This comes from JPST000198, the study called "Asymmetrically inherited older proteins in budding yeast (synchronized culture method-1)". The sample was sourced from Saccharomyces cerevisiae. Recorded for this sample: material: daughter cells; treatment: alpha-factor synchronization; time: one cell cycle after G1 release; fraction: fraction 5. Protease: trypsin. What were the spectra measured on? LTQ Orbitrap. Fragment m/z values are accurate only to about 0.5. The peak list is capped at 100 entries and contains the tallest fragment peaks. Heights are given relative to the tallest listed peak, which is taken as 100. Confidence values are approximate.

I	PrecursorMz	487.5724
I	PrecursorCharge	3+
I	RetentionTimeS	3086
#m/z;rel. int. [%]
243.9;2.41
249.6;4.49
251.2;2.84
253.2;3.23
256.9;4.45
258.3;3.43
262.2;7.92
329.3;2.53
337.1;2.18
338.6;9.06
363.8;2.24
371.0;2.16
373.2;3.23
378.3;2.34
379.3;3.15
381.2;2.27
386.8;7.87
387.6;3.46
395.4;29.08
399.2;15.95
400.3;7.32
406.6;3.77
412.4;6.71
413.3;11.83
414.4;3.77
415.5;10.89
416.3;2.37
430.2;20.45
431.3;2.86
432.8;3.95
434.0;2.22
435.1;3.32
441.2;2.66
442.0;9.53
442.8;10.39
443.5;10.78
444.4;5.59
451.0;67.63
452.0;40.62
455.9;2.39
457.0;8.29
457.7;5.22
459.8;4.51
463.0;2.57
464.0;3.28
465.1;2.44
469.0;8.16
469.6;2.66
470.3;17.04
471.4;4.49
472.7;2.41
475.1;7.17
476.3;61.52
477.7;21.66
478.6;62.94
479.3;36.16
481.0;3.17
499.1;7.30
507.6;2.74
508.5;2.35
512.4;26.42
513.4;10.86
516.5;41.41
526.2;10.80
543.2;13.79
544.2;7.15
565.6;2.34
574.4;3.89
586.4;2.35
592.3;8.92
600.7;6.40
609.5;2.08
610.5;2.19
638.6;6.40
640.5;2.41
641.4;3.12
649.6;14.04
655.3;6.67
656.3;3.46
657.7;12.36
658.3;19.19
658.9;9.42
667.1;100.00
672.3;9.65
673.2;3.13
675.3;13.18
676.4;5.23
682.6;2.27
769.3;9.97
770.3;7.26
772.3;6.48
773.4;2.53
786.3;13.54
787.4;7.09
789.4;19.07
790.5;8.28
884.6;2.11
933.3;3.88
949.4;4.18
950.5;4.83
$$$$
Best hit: KGEDIENYIHDK (very high)
Modified residues: none | Chemical formula: C63H97N17O23 | Calculated mass: 1459.6943 Da | Precursor error: +0.7 ppm | Explained intensity: 36% | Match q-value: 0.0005 | Measured neutral mass: 1459.695 Da
Annotated peaks:
y2 262.2
y3-H2O 381.2
y6++ 395.4
y3 399.2
b4 430.2
b4 isotope 431.3
y4 512.4
y4 isotope 513.4
y8++ 516.5
b5-NH3 526.2
b5 543.2
b11++ or y11-H2O++ 657.7
y11++ 667.1
b6 672.3
b6 isotope 673.2
y5 675.3
y5 isotope 676.4
b7 786.3
b7 isotope 787.4
y6 789.4
y6 isotope 790.5
b8 949.4